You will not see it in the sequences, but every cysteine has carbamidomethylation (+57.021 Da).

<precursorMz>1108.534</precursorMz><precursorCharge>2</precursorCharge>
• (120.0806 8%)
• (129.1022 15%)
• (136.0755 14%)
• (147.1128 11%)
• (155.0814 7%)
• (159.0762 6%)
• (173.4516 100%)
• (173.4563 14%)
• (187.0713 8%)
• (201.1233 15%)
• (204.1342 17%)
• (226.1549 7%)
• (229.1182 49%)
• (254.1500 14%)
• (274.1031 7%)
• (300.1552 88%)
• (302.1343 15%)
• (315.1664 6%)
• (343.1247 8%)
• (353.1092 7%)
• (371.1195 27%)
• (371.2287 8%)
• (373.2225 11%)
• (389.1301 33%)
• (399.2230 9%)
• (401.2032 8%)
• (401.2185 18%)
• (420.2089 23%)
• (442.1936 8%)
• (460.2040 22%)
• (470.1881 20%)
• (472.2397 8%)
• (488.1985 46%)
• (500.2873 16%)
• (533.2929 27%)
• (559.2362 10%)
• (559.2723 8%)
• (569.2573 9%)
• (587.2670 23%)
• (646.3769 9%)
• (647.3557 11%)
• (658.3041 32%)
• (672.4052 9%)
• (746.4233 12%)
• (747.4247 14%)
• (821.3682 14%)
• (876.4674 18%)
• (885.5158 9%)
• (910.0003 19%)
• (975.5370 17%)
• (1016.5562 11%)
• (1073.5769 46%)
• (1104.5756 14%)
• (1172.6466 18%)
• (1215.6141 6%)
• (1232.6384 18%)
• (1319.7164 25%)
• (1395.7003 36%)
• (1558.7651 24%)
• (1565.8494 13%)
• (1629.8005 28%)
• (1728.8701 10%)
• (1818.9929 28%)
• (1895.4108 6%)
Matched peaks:
129.1022 → y(1)-H2O
136.0755 → Y immonium
147.1128 → y(1)
159.0762 → a(2)
187.0713 → b(2)
201.1233 → internal-LS
204.1342 → y(2)
229.1182 → internal-EV
274.1031 → b(3)
302.1343 → internal-SDV
315.1664 → y(3)-H2O
371.1195 → b(4)-H2O
389.1301 → b(4)
401.2032 → internal-SDVV
420.2089 → y(4)
460.2040 → a(5)
470.1881 → b(5)-H2O
488.1985 → b(5)
533.2929 → y(5)
559.2723 → a(6)
569.2573 → b(6)-H2O
587.2670 → b(6)
646.3769 → y(6)
658.3041 → b(7)
747.4247 → y(7)
821.3682 → b(8)
876.4674 → y(8)
975.5370 → y(9)
1104.5756 → y(10)
1215.6141 → y(11)-NH3
1232.6384 → y(11)
1395.7003 → y(12)
1558.7651 → y(13)
1629.8005 → y(14)
1728.8701 → y(15)
Leading candidate: N[+0.9840]ASDVVAYYQEVETILSEGK [99%]
Mods: deamidation on N1; Molecular formula: C97H150N22O37; Bond coverage: 17 of 19; Protein: ATP synthase B' chain (atpF', A0AA86AM02); Protein's organism: Sulfurospirillum multivorans; Observed mass: 2215.053 Da

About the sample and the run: Species in the dataset: Sulfurospirillum multivorans and Sulfurospirillum cavolei NBRC 109482. Recorded for this sample: material: cells; extract: crude extract, short SDS gel cleanup. Protein digestion was performed with trypsin. Mass spectrometer: Orbitrap Fusion. Fragmentation method: HCD.